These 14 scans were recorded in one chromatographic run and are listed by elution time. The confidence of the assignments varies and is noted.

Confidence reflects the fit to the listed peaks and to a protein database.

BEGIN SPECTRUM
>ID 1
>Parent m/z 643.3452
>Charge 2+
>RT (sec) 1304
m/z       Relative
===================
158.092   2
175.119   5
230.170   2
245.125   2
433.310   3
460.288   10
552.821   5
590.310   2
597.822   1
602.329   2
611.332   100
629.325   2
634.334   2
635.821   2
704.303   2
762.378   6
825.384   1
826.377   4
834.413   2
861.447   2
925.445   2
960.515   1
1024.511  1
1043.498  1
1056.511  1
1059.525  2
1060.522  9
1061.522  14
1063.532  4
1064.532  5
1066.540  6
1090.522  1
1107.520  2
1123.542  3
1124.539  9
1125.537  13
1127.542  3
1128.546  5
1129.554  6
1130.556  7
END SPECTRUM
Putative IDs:
  [TMTpro]-GVSFSASGNR - low, 60%
  anything else - low, 40%
What each peak is:
158.092 → y1-NH3
175.119 → y1
433.310 → a2
634.334 → p-H2O^2+
825.384 → y8

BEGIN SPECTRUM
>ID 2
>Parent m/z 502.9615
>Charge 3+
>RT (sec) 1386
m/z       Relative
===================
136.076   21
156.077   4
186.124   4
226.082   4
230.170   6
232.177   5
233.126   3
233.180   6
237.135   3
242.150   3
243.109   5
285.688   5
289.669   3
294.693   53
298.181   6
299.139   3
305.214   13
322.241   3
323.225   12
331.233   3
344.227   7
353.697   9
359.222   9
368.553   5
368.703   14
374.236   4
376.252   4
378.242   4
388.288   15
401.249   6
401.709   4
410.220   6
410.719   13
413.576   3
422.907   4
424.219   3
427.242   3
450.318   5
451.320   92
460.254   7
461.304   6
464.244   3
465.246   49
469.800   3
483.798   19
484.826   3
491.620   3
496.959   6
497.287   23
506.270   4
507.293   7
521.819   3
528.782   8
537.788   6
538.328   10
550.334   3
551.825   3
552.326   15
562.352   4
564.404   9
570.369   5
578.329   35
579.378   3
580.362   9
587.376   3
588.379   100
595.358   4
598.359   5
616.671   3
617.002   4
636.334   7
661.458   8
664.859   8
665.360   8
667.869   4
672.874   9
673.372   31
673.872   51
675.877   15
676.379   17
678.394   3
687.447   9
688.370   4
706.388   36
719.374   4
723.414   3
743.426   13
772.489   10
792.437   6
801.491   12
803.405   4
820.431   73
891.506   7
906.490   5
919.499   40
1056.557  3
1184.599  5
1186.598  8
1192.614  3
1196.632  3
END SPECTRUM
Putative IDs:
  [TMTpro]-C[Carbamidomethyl]LQNVHK[TMTpro] - very high, 99%
What each peak is:
237.135 → int. VH
242.150 → int. LQ
243.109 → int. QN
294.693 → y2^2+
305.214 → whole tag
344.227 → y3^2+
401.249 → y4^2+
451.320 → y1
465.246 → b1
496.959 → p-H2O^3+
497.287 → p-NH3^3+
521.819 → y6^2+
528.782 → b6^2+
550.334 → a2
570.369 → y2-H2O
578.329 → b2
588.379 → y2
678.394 → a3
687.447 → y3
706.388 → b3
792.437 → a4
801.491 → y4
803.405 → b4-NH3
820.431 → b4
891.506 → a5
919.499 → b5
1056.557 → b6

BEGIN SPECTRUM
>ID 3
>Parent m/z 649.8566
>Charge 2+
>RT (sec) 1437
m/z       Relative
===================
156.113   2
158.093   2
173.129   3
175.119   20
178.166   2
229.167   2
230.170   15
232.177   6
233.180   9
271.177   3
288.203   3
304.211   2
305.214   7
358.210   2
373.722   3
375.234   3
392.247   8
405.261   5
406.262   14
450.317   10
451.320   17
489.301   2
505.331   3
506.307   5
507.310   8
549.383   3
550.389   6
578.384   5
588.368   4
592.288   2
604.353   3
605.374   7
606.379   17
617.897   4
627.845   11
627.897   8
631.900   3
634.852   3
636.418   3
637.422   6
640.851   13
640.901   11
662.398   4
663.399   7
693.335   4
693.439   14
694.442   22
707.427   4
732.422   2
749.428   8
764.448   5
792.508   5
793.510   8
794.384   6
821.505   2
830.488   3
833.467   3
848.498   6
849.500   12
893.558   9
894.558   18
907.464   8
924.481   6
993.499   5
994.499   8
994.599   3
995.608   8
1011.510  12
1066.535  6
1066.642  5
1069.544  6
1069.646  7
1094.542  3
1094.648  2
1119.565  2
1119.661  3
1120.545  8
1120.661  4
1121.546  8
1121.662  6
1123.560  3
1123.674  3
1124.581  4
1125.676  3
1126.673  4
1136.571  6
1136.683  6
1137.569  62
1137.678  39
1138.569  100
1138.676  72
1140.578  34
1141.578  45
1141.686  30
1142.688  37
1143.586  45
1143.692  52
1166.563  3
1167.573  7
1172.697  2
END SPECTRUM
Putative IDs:
  [TMTpro]-TVTC[Carbamidomethyl]TGSIR - moderate, 70%
  anything else - very low, 30%
What each peak is:
158.093 → y1-NH3
175.119 → y1
271.177 → y2-NH3
288.203 → y2
305.214 → whole tag
358.210 → y3-NH3
375.234 → y3
406.262 → b1
505.331 → b2
578.384 → a3
588.368 → b3-H2O
606.379 → b3
640.851 → p-H2O^2+
693.335 → y6
794.384 → y7
924.481 → b6
993.499 → b7-H2O
1011.510 → b7

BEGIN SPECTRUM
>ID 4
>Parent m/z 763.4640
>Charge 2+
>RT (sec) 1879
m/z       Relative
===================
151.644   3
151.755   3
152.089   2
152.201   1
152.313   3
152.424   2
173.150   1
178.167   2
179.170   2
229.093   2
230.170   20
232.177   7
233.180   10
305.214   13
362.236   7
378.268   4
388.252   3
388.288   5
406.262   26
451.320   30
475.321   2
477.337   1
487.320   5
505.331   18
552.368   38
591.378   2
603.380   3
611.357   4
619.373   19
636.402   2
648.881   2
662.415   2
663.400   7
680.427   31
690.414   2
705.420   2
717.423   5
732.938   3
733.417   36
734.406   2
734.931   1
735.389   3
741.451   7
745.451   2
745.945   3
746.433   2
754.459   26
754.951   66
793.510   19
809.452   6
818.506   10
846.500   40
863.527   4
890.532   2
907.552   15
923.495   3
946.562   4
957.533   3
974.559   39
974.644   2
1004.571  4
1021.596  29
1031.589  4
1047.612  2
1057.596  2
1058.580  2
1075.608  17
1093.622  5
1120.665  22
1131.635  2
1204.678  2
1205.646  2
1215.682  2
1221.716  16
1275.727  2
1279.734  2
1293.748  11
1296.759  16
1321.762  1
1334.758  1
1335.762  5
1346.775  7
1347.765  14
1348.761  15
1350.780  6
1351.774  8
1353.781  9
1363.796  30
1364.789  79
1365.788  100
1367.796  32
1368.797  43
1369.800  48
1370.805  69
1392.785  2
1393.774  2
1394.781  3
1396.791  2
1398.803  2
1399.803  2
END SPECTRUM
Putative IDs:
  [TMTpro]-TVNNLQTK[TMTpro] - very high, 99%
What each peak is:
229.093 → int. NN
305.214 → whole tag
378.268 → a1
388.252 → y4-H2O^2+
406.262 → b1
451.320 → y1
477.337 → a2
487.320 → b2-H2O
505.331 → b2
552.368 → y2
591.378 → a3
619.373 → b3
662.415 → y3-H2O
663.400 → y3-NH3
680.427 → y3
705.420 → a4
733.417 → b4
754.459 → p-H2O^2+
754.951 → p-NH3^2+
793.510 → y4
818.506 → a5
846.500 → b5
890.532 → y5-NH3
907.552 → y5
946.562 → a6
957.533 → b6-NH3
974.559 → b6
1004.571 → y6-NH3
1021.596 → y6
1047.612 → a7
1057.596 → b7-H2O
1058.580 → b7-NH3
1075.608 → b7
1120.665 → y7

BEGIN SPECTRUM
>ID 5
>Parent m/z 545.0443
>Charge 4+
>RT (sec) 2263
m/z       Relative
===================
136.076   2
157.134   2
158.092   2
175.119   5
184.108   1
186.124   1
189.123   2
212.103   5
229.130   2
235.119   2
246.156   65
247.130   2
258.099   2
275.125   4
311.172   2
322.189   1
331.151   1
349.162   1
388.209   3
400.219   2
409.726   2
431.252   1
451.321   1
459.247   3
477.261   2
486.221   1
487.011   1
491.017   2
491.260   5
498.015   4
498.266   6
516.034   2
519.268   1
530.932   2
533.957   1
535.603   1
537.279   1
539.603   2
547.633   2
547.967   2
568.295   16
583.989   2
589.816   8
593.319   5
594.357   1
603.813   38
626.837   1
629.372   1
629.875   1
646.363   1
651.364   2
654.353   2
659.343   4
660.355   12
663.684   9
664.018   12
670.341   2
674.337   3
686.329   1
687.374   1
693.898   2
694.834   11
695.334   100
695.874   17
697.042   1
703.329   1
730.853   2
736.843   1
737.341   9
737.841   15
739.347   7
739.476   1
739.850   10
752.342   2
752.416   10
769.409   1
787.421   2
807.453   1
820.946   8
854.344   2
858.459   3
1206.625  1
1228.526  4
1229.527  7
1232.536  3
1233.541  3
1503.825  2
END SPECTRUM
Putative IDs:
  [TMTpro]-RDQNYPGAIAIHHPNVA - very high, 99%
What each peak is:
136.076 → imm. Y
189.123 → y2
311.172 → int. PNV
322.189 → int. AIH
349.162 → int. HPN
388.209 → int. IHH
400.219 → y4
409.726 → b4^2+
459.247 → int. AIHH
486.221 → int. HHPN
491.260 → b5^2+
537.279 → y5
547.633 → b12^3+
547.967 → b12^3+ 13C
568.295 → b7^2+
593.319 → b13^3+
603.813 → b8^2+
660.355 → b9^2+
663.684 → b15^3+
664.018 → b15^3+ 13C
674.337 → y6
687.374 → b3-NH3
695.874 → b10^2+
752.416 → b11^2+
787.421 → y7
820.946 → b12^2+
858.459 → y8
1206.625 → b8
1503.825 → b11

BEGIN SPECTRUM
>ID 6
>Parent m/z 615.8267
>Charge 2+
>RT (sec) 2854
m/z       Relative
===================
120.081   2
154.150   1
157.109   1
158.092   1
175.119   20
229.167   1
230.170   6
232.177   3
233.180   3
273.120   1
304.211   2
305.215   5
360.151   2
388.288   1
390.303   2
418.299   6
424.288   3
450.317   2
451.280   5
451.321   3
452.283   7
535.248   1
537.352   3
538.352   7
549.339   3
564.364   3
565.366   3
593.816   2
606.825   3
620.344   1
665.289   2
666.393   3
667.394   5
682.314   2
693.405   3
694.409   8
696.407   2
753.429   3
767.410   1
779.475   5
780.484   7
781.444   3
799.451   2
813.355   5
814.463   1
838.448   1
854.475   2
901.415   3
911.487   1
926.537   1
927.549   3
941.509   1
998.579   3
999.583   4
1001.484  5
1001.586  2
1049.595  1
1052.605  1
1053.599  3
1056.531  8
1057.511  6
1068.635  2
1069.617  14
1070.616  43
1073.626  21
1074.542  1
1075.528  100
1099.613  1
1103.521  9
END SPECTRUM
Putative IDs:
  [TMTpro]-LMFGTSDR - very high, 99%
What each peak is:
120.081 → imm. F
157.109 → y1-H2O
158.092 → y1-NH3
175.119 → y1
273.120 → y2-NH3
305.215 → whole tag
360.151 → y3-NH3
390.303 → a1
418.299 → b1
535.248 → y5
549.339 → b2
606.825 → p-H2O^2+
665.289 → y6-NH3
682.314 → y6
696.407 → b3
753.429 → b4
813.355 → y7
854.475 → b5
941.509 → b6
1056.531 → b7

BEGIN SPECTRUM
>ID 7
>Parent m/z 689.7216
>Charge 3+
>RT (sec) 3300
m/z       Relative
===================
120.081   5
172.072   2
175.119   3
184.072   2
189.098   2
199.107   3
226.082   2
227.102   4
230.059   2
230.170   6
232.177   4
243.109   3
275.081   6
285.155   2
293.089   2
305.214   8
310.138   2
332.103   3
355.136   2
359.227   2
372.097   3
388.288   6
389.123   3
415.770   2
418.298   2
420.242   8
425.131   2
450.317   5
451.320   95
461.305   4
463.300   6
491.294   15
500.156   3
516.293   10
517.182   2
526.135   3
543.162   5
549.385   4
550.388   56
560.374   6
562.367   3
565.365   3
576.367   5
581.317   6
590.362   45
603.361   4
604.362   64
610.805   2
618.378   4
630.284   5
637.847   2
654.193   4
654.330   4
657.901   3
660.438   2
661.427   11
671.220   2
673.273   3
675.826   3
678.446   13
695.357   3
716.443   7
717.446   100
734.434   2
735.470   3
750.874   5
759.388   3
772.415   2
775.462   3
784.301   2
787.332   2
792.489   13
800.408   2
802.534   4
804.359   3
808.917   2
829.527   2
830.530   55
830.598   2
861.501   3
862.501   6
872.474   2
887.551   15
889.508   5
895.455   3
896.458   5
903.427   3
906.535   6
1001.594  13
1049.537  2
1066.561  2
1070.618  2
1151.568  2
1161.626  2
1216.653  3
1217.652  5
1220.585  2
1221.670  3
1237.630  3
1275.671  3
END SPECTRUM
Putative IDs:
  [TMTpro]-DALIIGNC[Carbamidomethyl]NNQVK[TMTpro] - very high, 99%
What each peak is:
172.072 → int. GN
243.109 → int. NQ
275.081 → int. NC[Carbamidomethyl]
285.155 → int. IGN
305.214 → whole tag
332.103 → int. GNC[Carbamidomethyl]
389.123 → int. NC[Carbamidomethyl]N
420.242 → b1
451.320 → y1
517.182 → int. C[Carbamidomethyl]NNQ
550.388 → y2
576.367 → a3
604.362 → b3
610.805 → y8-NH3^2+
660.438 → y3-H2O
678.446 → y3
717.446 → b4
775.462 → y4-NH3
792.489 → y4
802.534 → a5
830.530 → b5
887.551 → b6
889.508 → y5-NH3
906.535 → y5
1001.594 → b7
1049.537 → y6-NH3
1066.561 → y6
1161.626 → b8
1237.630 → y8
1275.671 → b9

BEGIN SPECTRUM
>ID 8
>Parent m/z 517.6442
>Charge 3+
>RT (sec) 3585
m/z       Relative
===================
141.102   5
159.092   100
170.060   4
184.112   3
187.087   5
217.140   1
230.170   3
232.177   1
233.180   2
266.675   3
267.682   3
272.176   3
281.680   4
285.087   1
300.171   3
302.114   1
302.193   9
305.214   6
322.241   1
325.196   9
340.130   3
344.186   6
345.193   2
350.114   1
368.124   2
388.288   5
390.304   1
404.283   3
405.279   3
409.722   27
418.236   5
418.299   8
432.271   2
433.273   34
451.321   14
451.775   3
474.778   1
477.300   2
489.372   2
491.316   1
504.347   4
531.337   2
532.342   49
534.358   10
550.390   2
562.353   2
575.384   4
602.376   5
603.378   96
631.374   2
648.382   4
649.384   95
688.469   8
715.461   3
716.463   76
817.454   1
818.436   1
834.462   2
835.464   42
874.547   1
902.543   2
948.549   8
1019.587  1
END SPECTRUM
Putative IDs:
  [TMTpro]-QVALWDT[Dehydrated]K[TMTpro] - high, 85%
  anything else - very low, 15%
What each peak is:
159.092 → imm. W
267.682 → y2^2+
272.176 → int. LW-CO
300.171 → int. LW
302.114 → int. WD
305.214 → whole tag
325.196 → y3^2+
405.279 → a1
409.722 → y4-NH3^2+
418.236 → y4^2+
433.273 → b1
451.321 → y1
474.778 → y5^2+
504.347 → a2
532.342 → b2
534.358 → y2
575.384 → a3
603.378 → b3
631.374 → y3-H2O
649.384 → y3
688.469 → a4
716.463 → b4
817.454 → y4-H2O
818.436 → y4-NH3
835.464 → y4
874.547 → a5
902.543 → b5
948.549 → y5
1019.587 → y6

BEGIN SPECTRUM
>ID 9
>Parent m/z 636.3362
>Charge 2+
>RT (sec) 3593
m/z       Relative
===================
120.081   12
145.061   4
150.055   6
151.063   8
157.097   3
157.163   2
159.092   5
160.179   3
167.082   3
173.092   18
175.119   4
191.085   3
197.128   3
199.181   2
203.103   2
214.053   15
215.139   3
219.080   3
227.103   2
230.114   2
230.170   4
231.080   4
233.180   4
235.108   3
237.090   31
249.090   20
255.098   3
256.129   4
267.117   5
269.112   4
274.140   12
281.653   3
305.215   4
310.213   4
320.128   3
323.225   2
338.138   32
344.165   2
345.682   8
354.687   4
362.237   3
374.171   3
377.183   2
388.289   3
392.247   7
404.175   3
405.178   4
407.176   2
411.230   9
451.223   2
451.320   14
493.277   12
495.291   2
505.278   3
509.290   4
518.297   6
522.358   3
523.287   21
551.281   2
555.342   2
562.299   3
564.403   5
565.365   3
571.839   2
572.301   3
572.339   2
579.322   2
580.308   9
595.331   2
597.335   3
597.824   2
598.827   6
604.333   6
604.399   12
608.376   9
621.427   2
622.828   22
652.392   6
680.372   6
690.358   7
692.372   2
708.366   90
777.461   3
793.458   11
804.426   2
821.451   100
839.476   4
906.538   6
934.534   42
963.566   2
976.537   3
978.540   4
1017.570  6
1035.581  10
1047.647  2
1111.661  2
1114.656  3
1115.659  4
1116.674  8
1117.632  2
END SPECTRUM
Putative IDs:
  [TMTpro]-GMSQLITM[Oxidation]A - very high, 99%
What each peak is:
173.092 → y2-CH4SO
197.128 → int. IT-H2O
215.139 → int. IT
219.080 → y2-H2O
231.080 → int. TM[Oxidation]-H2O
237.090 → y2
249.090 → int. TM[Oxidation]
274.140 → y3-CH4SO
305.215 → whole tag
320.128 → y3-H2O
338.138 → y3
362.237 → b1
451.223 → y4
493.277 → b2
562.299 → b3-H2O
580.308 → b3
604.333 → p-CH4SO^2+
680.372 → a4
690.358 → b4-H2O
708.366 → b4
793.458 → a5
804.426 → b5-NH3
821.451 → b5
906.538 → a6
934.534 → b6
1017.570 → b7-H2O
1035.581 → b7

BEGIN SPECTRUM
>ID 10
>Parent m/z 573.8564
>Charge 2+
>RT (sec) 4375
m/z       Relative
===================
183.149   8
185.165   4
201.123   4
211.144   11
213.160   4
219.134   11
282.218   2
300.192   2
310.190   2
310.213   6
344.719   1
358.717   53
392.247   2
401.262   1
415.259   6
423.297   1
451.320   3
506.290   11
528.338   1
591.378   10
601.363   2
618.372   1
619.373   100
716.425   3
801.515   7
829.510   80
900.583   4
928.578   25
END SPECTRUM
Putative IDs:
  [TMTpro]-SGGLPLVLS - very high, 99%
What each peak is:
183.149 → int. LP-CO
185.165 → int. LV-CO
201.123 → y2-H2O
211.144 → int. LP
213.160 → int. LV
219.134 → y2
300.192 → y3-H2O
310.213 → int. PLV
392.247 → b1
423.297 → int. LPLV
506.290 → b3
528.338 → y5
591.378 → a4
601.363 → b4-H2O
619.373 → b4
716.425 → b5
801.515 → a6
829.510 → b6
900.583 → a7
928.578 → b7

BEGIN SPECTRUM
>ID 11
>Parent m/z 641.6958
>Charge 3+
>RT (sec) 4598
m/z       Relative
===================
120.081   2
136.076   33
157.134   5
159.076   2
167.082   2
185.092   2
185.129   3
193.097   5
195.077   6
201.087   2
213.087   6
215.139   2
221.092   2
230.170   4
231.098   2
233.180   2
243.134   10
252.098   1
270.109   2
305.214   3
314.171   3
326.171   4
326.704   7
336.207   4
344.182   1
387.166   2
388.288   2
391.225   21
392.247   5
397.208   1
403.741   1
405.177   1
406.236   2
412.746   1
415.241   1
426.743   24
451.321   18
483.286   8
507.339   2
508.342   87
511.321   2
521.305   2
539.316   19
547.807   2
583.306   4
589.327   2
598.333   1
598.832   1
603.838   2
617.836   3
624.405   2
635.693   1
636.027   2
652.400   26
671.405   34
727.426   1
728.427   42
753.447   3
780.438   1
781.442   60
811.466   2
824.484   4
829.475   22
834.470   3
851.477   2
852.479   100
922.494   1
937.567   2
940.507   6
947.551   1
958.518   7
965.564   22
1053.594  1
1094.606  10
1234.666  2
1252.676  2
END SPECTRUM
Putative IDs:
  [TMTpro]-SFLEALETGYGK[TMTpro] - very high, 99%
What each peak is:
120.081 → imm. F
136.076 → imm. Y
157.134 → int. AL-CO
159.076 → int. TG
185.129 → int. AL
193.097 → int. GY-CO
201.087 → int. EA
213.087 → int. ET-H2O
215.139 → int. LE-CO
221.092 → int. GY
231.098 → int. ET
243.134 → int. LE
305.214 → whole tag
314.171 → int. LEA
326.171 → int. LET-H2O
336.207 → y3^2+
344.182 → int. LET
392.247 → b1
406.236 → y5-H2O^2+
415.241 → y5^2+
451.321 → y1
508.342 → y2
511.321 → a2
521.305 → b2-H2O
539.316 → b2
624.405 → a3
635.693 → p-H2O^3+
636.027 → p-H2O^3+ 13C
652.400 → b3
671.405 → y3
728.427 → y4
753.447 → a4
781.442 → b4
811.466 → y5-H2O
824.484 → a5
829.475 → y5
834.470 → b5-H2O
852.479 → b5
937.567 → a6
940.507 → y6-H2O
947.551 → b6-H2O
958.518 → y6
965.564 → b6
1053.594 → y7-H2O
1094.606 → b7
1234.666 → b9-H2O
1252.676 → b9

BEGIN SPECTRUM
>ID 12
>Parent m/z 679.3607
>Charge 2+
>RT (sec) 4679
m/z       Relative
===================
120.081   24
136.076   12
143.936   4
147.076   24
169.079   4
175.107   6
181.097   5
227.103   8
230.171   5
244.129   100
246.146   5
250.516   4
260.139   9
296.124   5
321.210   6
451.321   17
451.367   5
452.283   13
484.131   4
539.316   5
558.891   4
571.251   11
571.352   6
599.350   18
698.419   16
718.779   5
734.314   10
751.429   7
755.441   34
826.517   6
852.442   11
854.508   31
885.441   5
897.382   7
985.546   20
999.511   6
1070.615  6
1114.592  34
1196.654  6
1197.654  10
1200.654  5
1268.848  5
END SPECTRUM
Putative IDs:
  [TMTpro]-FFVGVMEPQ - very high, 99%
What each peak is:
120.081 → imm. F
147.076 → y1
227.103 → y2-NH3
244.129 → y2
452.283 → b1
571.352 → a2
599.350 → b2
698.419 → b3
755.441 → b4
826.517 → a5
854.508 → b5
985.546 → b6
1114.592 → b7

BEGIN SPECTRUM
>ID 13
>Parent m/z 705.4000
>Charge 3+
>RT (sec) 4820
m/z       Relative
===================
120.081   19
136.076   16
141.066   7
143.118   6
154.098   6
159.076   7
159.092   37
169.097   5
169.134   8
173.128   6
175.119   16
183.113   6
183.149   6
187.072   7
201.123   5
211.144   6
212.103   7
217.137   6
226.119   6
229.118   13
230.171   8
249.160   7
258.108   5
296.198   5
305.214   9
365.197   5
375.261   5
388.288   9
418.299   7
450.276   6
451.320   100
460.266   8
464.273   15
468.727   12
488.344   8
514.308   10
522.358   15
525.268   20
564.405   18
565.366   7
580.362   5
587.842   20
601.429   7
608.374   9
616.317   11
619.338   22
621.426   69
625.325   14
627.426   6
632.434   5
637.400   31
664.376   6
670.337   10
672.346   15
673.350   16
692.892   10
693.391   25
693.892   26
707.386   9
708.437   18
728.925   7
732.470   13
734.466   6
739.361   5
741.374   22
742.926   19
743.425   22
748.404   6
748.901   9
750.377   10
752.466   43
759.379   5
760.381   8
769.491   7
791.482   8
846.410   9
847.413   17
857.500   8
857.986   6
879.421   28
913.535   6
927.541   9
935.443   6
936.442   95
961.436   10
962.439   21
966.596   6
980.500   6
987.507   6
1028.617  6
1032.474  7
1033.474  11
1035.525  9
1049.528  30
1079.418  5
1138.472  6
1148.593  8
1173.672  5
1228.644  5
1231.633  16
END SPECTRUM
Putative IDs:
  [TMTpro]-EANMEGIVTIMGLK[TMTpro] - very high, 99%
What each peak is:
305.214 → whole tag
451.320 → y1
564.405 → y2
619.338 → b3
621.426 → y3
750.377 → b4
752.466 → y4
879.421 → b5
936.442 → b6
966.596 → y6
1049.528 → b7
1148.593 → b8
1231.633 → b9-H2O

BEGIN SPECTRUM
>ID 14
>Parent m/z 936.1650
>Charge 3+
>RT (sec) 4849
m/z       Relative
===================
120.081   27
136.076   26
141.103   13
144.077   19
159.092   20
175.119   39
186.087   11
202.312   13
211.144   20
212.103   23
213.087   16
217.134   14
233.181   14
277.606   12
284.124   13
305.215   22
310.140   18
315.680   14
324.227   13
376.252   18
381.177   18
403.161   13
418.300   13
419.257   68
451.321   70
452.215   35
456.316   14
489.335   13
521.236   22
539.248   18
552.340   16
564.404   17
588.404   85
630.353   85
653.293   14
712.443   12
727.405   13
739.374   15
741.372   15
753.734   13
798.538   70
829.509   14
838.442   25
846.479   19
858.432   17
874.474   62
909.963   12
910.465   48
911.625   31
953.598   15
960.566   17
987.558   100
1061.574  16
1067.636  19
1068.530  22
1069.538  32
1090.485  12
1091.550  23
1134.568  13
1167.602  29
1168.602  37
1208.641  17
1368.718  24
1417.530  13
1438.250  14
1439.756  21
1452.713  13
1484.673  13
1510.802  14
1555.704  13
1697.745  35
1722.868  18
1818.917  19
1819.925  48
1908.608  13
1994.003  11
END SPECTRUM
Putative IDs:
  [TMTpro]-NPNPFIPPDAASIVTEVNFTTTR isolated at M+1 - high, 90%
What each peak is:
120.081 → imm. F
175.119 → y1
284.124 → int. PDA
305.215 → whole tag
310.140 → int. PPD
381.177 → int. PPDA
419.257 → b1
452.215 → int. PPDAA
539.248 → int. PPDAAS
630.353 → b3
727.405 → b4
739.374 → y6
838.442 → y7
846.479 → a5
874.474 → b5
909.963 → y17^2+
910.465 → y17^2+ 13C
987.558 → b6
1068.530 → y9
1069.538 → y9 13C
1167.602 → y10
1168.602 → y10 13C
1818.917 → y17
1819.925 → y17 13C

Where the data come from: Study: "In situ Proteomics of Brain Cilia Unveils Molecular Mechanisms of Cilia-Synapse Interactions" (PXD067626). This sample is of Mus musculus origin. Cleaved with trypsin. Which fragmentation method? HCD.